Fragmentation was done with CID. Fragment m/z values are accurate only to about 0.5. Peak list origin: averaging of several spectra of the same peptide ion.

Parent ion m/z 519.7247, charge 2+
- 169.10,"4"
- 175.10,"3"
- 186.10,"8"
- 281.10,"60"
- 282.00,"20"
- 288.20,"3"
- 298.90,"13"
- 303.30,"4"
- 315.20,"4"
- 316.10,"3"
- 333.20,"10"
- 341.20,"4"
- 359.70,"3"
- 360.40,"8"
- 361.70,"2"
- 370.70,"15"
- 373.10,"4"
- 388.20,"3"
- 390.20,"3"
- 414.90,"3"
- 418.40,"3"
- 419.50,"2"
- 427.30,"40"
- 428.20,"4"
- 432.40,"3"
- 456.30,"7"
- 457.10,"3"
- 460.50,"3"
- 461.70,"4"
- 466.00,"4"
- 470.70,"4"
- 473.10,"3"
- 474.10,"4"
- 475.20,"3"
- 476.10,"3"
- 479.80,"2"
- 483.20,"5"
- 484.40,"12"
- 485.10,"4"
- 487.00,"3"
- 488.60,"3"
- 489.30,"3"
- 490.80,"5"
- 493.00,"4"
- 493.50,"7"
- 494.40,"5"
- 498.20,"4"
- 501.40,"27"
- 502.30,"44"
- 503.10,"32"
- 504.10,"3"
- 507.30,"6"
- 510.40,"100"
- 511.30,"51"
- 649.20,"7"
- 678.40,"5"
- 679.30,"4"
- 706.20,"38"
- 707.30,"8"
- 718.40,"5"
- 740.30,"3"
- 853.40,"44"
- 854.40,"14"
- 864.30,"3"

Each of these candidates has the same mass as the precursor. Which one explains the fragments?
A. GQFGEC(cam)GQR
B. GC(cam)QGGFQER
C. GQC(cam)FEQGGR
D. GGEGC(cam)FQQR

A fits best. Matched b and y ion counts: 13 for A, 5 for B, 7 for C and 4 for D.

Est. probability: 0.99
Peak identities: 169.10 b2-NH3+, 175.10 y1+, 186.10 b2+, 303.30 y2+, 315.20 b3-H2O+, 333.20 b3+, 360.40 y3+, 373.10 b4-NH3+, 390.20 b4+, 427.30 y7++, 501.40 b5-H2O+, 510.40 p-H2O++, 649.20 y5+, 706.20 y6+, 707.30 y6+ isotope, 718.40 b7-H2O+, 853.40 y7+, 854.40 y7+ isotope, 864.30 b8+